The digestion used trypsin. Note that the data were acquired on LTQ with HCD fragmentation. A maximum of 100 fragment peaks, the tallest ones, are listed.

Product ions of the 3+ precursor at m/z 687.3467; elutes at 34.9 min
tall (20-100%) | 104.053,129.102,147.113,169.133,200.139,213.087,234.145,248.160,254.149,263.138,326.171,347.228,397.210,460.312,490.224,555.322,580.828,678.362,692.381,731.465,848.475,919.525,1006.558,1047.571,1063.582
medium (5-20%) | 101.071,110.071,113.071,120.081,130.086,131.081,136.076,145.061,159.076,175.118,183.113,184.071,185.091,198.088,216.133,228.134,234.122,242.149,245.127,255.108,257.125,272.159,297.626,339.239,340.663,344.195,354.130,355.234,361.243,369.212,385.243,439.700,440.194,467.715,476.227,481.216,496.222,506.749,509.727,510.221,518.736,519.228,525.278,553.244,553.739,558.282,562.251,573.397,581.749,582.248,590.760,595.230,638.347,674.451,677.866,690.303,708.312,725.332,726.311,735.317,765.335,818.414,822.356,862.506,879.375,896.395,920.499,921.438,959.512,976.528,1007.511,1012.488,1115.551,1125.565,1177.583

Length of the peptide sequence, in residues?
Number of residues: 21.

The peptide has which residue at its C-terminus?
Lysine, symbol K.

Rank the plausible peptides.
QVC(cam)HSLGGGTGSGMGTLLISK
Confidence: 0.99

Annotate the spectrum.
731.465 -> y7, 234.145 -> y2, 919.525 -> y9, 347.228 -> y3, 147.113 -> y1, 129.102 -> y1-H2O, 200.139 -> a2, 104.053 -> M immonium, 460.312 -> y4, 1006.558 -> y10, 254.149 -> int(GTL-H2O), 1063.582 -> y11, 490.224 -> b10-H2O++, 862.506 -> y8, 385.243 -> int(GTLL), 590.760 -> b13-H2O++, 110.071 -> H immonium, 439.700 -> b9-H2O++, 130.086 -> y1-NH3, 708.312 -> b6-NH3, 879.375 -> b9-NH3, 765.335 -> b7-NH3, 573.397 -> y5, 595.230 -> b5-NH3, 228.134 -> b2, 896.395 -> b9, 518.736 -> b11-H2O++, 159.076 -> int(GT), 272.159 -> int(GTL), 519.228 -> b11-NH3++, 101.071 -> a1, 297.626 -> b5-H2O++, 822.356 -> b8-NH3, 562.251 -> b12-H2O++, 216.133 -> y2-H2O, 725.332 -> b6, 145.061 -> int(GS), 440.194 -> b9-NH3++, 735.317 -> b16-H2O++, 131.081 -> int(GT-CO)